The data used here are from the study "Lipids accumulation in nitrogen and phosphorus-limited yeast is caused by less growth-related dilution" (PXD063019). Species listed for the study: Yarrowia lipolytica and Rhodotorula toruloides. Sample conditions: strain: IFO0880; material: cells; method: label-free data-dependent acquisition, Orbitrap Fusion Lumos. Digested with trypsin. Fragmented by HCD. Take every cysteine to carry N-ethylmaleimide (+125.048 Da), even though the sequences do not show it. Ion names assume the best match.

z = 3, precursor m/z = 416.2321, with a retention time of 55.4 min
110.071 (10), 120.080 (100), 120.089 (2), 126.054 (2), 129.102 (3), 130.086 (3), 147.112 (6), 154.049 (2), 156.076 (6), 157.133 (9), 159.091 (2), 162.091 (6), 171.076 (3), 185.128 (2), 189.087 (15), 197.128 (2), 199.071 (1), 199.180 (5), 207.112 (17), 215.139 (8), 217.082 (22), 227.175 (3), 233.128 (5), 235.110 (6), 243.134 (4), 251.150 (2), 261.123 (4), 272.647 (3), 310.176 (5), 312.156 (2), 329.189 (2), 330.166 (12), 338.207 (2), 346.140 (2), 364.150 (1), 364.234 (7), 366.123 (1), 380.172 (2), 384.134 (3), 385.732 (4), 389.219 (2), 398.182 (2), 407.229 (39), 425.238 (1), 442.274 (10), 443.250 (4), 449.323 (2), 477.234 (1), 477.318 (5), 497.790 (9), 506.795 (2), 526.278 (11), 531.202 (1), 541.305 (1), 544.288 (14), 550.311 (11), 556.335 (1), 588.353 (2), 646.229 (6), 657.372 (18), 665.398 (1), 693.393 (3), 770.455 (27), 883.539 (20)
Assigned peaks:
110.07	H immonium
120.08	F immonium
129.10	y1-H2O
130.09	y1-NH3
147.11	y1
189.09	int(SE-CO)
199.07	int(SE-H2O)
199.18	int(LL-CO)
207.11	a2
215.14	int(EL-CO)
217.08	int(SE)
227.18	int(LL)
233.13	int(PY-CO)
235.11	b2
243.13	int(EL)
251.15	int(IH)
261.12	int(PY)
272.65	y4++
310.18	y2
312.16	int(SEL-H2O)
329.19	y5++
330.17	int(SEL)
346.14	b3-H2O
364.15	b3
364.23	int(LIH)
385.73	y6++
389.22	y3-H2O
398.18	int(HPY)
407.23	y3
442.27	y7++
443.25	int(SELL)
477.23	b4
477.32	int(LLIH)
497.79	y8-H2O++
506.80	y8++
526.28	y4-H2O
541.31	y9-H2O++
544.29	y4
550.31	y9++
657.37	y5
770.46	y6
883.54	y7
Likeliest peptide: FSELLIHPYK
Est. probability: 99%
Could also be: nothing close
Elemental formula: C61H91N13O15
Calculated mass: 1245.6758 Da
Explained intensity: 88%
Backbone bonds with an ion: 9 of 9
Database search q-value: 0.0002
Neutral mass: 1245.674 Da
Order taken from the database: none